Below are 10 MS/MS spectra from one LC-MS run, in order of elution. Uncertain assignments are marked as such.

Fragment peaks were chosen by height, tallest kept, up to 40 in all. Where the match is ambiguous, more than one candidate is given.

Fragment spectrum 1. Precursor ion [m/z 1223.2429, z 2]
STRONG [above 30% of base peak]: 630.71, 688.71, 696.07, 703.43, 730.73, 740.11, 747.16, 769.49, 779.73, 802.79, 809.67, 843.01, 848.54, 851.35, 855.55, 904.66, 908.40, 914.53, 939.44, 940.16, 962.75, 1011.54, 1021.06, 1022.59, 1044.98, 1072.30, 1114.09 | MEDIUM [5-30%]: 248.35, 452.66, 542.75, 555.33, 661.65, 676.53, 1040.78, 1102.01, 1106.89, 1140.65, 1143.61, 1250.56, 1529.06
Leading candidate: no reliable match

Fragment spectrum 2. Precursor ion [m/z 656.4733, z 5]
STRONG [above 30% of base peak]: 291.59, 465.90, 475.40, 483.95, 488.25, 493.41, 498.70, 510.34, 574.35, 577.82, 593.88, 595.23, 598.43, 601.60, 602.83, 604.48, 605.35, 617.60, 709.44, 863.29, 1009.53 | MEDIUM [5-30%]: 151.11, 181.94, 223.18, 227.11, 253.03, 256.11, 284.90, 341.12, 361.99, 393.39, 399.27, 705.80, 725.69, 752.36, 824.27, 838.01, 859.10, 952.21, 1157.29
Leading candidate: unassigned

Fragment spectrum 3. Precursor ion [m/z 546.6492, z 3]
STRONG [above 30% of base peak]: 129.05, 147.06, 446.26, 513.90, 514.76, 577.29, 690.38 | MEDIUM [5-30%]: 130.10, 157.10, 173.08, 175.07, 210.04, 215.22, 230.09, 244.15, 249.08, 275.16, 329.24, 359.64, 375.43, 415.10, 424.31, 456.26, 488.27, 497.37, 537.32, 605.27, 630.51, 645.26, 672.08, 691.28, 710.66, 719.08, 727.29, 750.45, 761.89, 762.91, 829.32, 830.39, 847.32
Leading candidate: QQNVLVKTVLPENR 0.25
Identified fragments: 175.07 -> y1 | 727.29 -> y6 | 415.10 -> y7++ | 129.05 -> b2++ | 456.26 -> b8++ | 157.10 -> y1-H2O

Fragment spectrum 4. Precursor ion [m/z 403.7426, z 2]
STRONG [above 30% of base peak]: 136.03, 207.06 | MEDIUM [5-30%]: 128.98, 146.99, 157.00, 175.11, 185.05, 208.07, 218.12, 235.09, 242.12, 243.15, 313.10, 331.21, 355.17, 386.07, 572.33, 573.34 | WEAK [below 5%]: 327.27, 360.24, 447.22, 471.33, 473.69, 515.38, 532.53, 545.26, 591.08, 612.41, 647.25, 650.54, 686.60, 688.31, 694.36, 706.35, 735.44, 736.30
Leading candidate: AYGLALAK 0.85
Identified fragments: 146.99 -> y1 | 218.12 -> y2 | 331.21 -> y3 | 515.38 -> y5 | 572.33 -> y6 | 735.44 -> y7 | 235.09 -> b2 | 313.10 -> y3-H2O | 207.06 -> a2 | 136.03 -> Y immonium | 573.34 -> y6 isotope

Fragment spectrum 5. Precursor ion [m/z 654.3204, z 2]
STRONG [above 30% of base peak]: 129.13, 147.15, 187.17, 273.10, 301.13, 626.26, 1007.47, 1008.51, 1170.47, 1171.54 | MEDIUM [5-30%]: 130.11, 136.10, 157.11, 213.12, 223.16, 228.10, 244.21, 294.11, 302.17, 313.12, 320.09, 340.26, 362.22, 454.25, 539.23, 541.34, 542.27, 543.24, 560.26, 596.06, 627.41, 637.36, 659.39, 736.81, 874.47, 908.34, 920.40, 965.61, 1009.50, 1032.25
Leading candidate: no peptide assigned

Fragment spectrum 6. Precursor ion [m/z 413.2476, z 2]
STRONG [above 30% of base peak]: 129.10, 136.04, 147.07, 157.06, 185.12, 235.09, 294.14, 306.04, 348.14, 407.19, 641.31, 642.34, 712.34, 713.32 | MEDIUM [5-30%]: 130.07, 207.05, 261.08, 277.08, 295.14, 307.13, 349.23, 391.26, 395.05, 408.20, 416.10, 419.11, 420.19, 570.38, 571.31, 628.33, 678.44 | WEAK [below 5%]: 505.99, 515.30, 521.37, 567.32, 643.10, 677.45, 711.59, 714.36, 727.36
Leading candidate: IAAYLFK 0.98
Identified fragments: 147.07 -> y1 | 294.14 -> y2 | 407.19 -> y3 | 570.38 -> y4 | 641.31 -> y5 | 712.34 -> y6 | 185.12 -> b2 | 419.11 -> b4 | 129.10 -> y1-H2O | 277.08 -> y2-NH3 | 157.06 -> a2 | 136.04 -> Y immonium

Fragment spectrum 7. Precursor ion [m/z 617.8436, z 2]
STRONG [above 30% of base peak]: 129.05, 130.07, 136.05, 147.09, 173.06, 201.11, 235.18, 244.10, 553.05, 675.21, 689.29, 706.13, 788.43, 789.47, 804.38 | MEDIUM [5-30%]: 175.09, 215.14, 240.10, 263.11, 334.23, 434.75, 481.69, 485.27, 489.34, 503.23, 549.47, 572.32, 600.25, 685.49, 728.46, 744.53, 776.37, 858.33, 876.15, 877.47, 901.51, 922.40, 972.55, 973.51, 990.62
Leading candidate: YVAILGDSIQR 0.95
Identified fragments: 175.09 -> y1 | 503.23 -> y4 | 675.21 -> y6 | 788.43 -> y7 | 901.51 -> y8 | 972.55 -> y9 | 263.11 -> b2 | 334.23 -> b3 | 485.27 -> y4-H2O | 600.25 -> y5-H2O | 235.18 -> a2 | 973.51 -> y9 isotope

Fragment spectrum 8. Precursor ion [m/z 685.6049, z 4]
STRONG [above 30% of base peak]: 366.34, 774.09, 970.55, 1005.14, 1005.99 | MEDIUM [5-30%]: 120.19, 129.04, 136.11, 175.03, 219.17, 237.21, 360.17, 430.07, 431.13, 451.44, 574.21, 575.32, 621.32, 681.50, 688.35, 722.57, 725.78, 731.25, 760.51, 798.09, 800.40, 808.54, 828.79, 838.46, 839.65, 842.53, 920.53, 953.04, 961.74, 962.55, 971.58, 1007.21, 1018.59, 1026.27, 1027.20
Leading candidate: not identified

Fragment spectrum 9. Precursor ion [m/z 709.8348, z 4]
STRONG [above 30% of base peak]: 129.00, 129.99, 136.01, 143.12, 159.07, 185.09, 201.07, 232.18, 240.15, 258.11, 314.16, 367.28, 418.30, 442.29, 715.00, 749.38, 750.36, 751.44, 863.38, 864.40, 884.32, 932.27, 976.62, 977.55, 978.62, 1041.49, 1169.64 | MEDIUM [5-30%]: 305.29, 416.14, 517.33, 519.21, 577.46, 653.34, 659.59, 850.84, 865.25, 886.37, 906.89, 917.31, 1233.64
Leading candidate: not identified

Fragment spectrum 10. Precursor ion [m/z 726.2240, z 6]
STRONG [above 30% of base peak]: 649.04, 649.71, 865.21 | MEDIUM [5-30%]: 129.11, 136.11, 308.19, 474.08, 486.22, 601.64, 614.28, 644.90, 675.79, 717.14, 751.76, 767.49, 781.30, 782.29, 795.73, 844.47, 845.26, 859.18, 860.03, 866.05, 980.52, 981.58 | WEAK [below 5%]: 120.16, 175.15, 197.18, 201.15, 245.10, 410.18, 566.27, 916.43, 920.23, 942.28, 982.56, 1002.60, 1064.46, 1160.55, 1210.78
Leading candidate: unidentified

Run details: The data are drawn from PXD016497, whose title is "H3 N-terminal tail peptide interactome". The biological material was derived from Xenopus laevis. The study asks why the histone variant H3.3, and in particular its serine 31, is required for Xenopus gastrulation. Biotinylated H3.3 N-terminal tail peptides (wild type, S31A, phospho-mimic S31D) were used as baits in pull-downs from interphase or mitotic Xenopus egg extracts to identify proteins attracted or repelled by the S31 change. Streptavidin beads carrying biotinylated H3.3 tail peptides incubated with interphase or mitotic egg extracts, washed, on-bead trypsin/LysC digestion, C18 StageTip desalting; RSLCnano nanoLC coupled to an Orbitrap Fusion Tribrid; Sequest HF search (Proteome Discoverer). Recorded for this sample: material: egg extract; extract: biotinylated H3.3 N-terminal tail peptide pull-down, streptavidin beads. Proteins were proteolysed with trypsin. Tandem mass spectra were obtained by HCD. Fragment masses are of low resolution, good to about 0.5 m/z.